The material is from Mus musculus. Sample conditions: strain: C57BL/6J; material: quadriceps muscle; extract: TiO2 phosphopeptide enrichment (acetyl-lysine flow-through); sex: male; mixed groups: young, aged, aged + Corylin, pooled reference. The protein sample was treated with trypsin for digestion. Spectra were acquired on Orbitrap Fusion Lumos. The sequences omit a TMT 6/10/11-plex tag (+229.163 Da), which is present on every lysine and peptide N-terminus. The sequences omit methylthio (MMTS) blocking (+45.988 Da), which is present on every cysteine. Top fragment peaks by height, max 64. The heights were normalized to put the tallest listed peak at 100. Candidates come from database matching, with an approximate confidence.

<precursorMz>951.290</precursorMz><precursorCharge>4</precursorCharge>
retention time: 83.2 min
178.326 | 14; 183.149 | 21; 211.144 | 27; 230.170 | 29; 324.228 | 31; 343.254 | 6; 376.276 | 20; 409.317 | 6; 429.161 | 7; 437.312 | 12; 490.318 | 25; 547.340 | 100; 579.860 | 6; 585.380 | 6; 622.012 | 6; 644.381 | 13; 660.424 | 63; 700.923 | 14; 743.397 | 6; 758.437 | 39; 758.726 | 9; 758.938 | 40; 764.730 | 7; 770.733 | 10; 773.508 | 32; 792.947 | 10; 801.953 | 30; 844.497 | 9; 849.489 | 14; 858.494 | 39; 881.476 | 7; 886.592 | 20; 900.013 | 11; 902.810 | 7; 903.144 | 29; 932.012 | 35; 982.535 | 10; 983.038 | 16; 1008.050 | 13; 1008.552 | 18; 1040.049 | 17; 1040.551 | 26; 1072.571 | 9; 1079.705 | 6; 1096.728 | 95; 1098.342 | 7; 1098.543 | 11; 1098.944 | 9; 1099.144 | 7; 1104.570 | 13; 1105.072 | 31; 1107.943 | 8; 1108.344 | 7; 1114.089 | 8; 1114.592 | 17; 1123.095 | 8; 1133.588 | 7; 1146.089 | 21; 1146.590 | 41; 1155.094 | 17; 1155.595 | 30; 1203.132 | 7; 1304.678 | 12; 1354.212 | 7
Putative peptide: LLESKEELDSLM(ox)TDETIANVPILILGNK
Confidence: 99%
Mods: oxidation on M12
Formula: C160[13C]12H292N35[15N]3O54S
Cleavages seen: 20 of 27
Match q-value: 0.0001
Measured neutral mass: 3801.131 Da
Residues whose order the peaks leave open: L2-E3, S4-E6, I17-V20, P21-I22
Fragment annotation: 183.149 [internal PI-CO]; 211.144 [internal PI]; 230.170 [whole tag]; 324.228 [internal PIL]; 343.254 [b1]; 376.276 [y1]; 437.312 [internal PILI]; 490.318 [y2]; 547.340 [y3]; 579.860 [b6^2]; 585.380 [b3]; 644.381 [b7^2]; 660.424 [y4]; 700.923 [b8^2]; 758.437 [b9^2]; 758.938 [b9^2 iso1]; 773.508 [y5]; 792.947 [b10-H2O^2]; 801.953 [b10^2]; 849.489 [b11-H2O^2]; 858.494 [b11^2]; 886.592 [y6]; 932.012 [b12^2]; 982.535 [b13^2]; 983.038 [b13^2 iso1]; 1040.049 [b14^2]; 1040.551 [b14^2 iso1]; 1079.705 [y8-NH3]; 1096.728 [y8]; 1104.570 [b15^2]; 1105.072 [b15^2 iso1]; 1146.089 [b16-H2O^2]; 1146.590 [b16-NH3^2]; 1155.094 [b16^2]; 1155.595 [b16^2 iso1]; 1203.132 [b17-NH3^2]